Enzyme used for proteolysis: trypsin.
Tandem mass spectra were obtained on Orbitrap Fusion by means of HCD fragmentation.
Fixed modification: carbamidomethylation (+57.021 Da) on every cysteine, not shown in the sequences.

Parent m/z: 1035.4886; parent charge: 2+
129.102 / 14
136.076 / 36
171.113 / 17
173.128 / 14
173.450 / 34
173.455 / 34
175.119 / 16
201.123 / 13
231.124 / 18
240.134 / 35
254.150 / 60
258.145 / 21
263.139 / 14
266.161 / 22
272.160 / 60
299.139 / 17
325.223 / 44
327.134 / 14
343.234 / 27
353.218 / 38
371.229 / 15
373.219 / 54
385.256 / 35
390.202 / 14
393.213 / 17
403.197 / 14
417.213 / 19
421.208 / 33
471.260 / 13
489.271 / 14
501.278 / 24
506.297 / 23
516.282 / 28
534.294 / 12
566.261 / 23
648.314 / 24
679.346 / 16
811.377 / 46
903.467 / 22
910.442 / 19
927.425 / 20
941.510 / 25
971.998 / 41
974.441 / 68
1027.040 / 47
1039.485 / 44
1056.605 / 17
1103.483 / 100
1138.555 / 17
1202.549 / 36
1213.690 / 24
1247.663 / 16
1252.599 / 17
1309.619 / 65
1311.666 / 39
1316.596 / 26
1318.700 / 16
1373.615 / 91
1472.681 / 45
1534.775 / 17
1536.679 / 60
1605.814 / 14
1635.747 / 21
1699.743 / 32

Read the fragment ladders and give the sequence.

The precursor at m/z 1035.4886, charge 2+, has a neutral mass of 2068.963 Da.

y series, reading in from the C-terminus, initial value water plus a proton (19.018):
y1 175.119: +156.101 = R
y3 373.219: +198.100 = maybe P + T; order not shown
y4 501.278: +128.059 = Q
y5 648.314: +147.036 = M(+15.99)
y6 811.377: +163.063 = Y
y7 974.441: +163.064 = Y
y8 1103.483: +129.042 = E
y9 1202.549: +99.066 = V
y10 1316.596: +114.047 = N
y11 1373.615: +57.019 = G
y12 1536.679: +163.064 = Y
y13 1699.743: +163.064 = Y
Delta mass, final y ion to intact peptide (MH+): 370.23 = an unread stretch

b series, N-terminal residue first, counted from a proton (1.007):
b2 171.113: +170.106 = maybe A + V, or G + L/I; order not shown
b3 272.160: +101.047 = T
b4 371.229: +99.069 = V
b5 534.294: +163.065 = Y

Reading, N- to C-terminus: {170.106}TVYYGNVEYYM[Oxidation]Q{198.100}R (unresolved stretches are given as masses).

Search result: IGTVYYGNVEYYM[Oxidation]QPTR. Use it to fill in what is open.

- IG: calculated 170.106, observed 170.106
- PT: calculated 198.100, observed 198.100
The whole peptide comes to 2068.956 Da, against 2068.963 measured.

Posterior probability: 0.99
Matched peaks: 136.076 = imm Y; 171.113 = b2; 173.128 = int TV-CO; 175.119 = y1; 201.123 = int TV; 240.134 = int GTV-H2O; 254.150 = b3-H2O; 258.145 = int GTV; 263.139 = int VY; 272.160 = b3; 299.139 = int YY-CO; 327.134 = int YY; 343.234 = a4; 353.218 = b4-H2O; 371.229 = b4; 373.219 = y3; 421.208 = int GTVY; 501.278 = y4; 506.297 = a5; 516.282 = b5-H2O; 534.294 = b5; 648.314 = y5; 679.346 = b6-H2O; 811.377 = y6; 910.442 = y7-CH4SO; 974.441 = y7; 1039.485 = y8-CH4SO; 1103.483 = y8; 1138.555 = y9-CH4SO; 1202.549 = y9; 1252.599 = y10-CH4SO; 1309.619 = y11-CH4SO; 1316.596 = y10; 1373.615 = y11; 1472.681 = y12-CH4SO; 1536.679 = y12; 1635.747 = y13-CH4SO; 1699.743 = y13
Apparently also in the isolation window: KHTVASEFDVSKLEDLPR, 2+, precursor 1036.05. Ions: 266.161 = b2; 385.256 = y3; 1056.605 = y9; 1318.700 = y11; 1534.775 = y13; 1605.814 = y14